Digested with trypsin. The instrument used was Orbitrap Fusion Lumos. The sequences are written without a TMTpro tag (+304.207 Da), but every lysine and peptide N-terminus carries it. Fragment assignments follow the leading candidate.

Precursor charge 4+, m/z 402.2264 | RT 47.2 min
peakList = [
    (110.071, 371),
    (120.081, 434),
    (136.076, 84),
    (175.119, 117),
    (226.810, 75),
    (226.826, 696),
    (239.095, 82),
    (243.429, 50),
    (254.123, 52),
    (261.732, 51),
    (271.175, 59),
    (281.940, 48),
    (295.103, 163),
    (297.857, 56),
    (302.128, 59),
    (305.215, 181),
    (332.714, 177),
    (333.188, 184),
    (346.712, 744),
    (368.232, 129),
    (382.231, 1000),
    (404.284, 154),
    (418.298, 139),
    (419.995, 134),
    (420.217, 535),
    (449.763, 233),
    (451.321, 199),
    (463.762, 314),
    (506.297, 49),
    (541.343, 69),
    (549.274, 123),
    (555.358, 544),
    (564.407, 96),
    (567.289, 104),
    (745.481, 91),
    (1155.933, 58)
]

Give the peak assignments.
ion	m/z
imm. H	110.071
imm. F	120.081
imm. Y	136.076
y1	175.119
whole tag	305.215
y3	333.188
b3(2+)	346.712
b4(2+)	382.231
b1	418.298
y4	420.217
b5(2+)	463.762
y5-H2O	549.274
b2	555.358
y5	567.289

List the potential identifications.
- IHHAYLFSGTR | 99%

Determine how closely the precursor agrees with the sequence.
The expected m/z is 402.2260, making the error +1.1 ppm.

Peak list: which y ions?
y1, y3, y4 and y5.